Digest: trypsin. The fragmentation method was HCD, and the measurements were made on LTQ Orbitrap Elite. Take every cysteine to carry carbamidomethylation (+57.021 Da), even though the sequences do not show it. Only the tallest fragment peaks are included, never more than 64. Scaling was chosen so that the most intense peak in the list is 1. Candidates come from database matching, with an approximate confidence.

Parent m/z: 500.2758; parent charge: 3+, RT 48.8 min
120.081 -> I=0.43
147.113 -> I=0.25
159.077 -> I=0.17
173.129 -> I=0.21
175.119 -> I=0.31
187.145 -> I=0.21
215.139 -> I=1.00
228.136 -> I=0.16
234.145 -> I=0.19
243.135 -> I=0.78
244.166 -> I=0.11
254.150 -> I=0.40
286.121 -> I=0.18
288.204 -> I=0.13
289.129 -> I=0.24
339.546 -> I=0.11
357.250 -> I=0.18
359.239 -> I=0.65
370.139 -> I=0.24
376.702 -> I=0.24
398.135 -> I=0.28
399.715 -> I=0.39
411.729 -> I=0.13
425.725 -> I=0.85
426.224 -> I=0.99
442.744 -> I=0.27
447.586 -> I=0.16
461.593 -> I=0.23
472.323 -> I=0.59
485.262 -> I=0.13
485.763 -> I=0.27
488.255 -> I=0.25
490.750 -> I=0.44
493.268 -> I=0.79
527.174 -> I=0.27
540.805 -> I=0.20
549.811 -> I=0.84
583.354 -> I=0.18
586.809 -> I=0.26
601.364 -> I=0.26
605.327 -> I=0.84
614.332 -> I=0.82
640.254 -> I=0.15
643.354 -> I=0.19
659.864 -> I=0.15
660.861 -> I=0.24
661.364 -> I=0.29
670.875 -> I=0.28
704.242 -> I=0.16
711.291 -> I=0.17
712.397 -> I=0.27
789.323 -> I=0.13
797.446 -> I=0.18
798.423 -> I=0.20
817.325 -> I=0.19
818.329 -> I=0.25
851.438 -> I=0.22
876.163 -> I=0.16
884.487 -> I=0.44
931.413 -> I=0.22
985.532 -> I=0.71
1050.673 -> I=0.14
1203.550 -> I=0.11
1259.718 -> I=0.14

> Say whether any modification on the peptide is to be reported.
No reportable modification.

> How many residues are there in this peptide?
Residues: 14.

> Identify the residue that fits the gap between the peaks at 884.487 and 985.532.
That is a gap of 101.045, so it matches threonine (T) (residue mass 101.048).

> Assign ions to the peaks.
147.11 -> y1 | 159.08 -> b2 | 215.14 -> y4-NH3++ | 234.15 -> y2 | 244.17 -> a3 | 254.15 -> b3-H2O | 442.74 -> y8++ | 447.59 -> y12+++ | 493.27 -> y9++ | 540.81 -> y10-H2O++ | 549.81 -> y10++ | 583.35 -> y5 | 605.33 -> y11-H2O++ | 614.33 -> y11++ | 670.88 -> y12++ | 712.40 -> y13-H2O++ | 797.45 -> y7 | 884.49 -> y8 | 985.53 -> y9

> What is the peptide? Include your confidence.
GTIEITSDVHLVSK
Confidence in the match: secure